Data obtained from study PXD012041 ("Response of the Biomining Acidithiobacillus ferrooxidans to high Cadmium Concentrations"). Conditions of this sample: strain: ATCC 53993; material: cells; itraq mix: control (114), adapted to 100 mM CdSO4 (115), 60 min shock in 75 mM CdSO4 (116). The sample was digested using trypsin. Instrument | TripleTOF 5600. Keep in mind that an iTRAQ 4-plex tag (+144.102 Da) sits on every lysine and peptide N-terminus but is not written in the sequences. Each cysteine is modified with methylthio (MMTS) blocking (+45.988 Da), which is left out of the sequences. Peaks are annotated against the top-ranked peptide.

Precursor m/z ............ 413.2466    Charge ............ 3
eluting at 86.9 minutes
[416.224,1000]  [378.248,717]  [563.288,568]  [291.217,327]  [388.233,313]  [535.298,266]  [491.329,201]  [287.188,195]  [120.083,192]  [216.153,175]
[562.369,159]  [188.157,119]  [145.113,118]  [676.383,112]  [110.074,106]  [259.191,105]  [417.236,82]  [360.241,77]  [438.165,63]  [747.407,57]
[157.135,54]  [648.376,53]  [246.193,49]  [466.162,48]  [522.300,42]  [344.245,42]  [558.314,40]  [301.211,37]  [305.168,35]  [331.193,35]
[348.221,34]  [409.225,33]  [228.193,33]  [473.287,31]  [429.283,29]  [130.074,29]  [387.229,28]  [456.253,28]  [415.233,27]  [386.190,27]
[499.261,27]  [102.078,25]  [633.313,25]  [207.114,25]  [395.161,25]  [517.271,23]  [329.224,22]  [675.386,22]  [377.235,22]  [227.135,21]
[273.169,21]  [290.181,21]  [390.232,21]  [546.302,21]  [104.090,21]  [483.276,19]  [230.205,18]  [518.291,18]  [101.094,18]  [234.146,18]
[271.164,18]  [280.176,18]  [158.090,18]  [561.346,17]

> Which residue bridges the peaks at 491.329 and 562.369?
The gap amounts to 71.040; the matching residue is alanine (A) at residue mass 71.037.

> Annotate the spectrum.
{"y1 +K": 291.22, "y2 +S": 378.25, "y3 +L": 491.33, "y4 +A": 562.37, "b2 +AA": 287.19, "b3 +E": 416.22, "b4 +F": 563.29, "b5 +L": 676.38, "b6 +A": 747.41, "y2-H2O": 360.24, "y4-NH3²⁺": 273.17, "y5-H2O²⁺": 329.22, "a2": 259.19, "a3": 388.23, "a4": 535.30, "immonium F": 120.08}

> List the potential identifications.
AAEFLALSK
Confidence: 0.99
Could also be: none

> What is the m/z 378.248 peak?
The ion observed at m/z 378.248 is y2. It represents the last 2 residues (SK), charge 1+.

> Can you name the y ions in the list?
y1, y2, y3 and y4.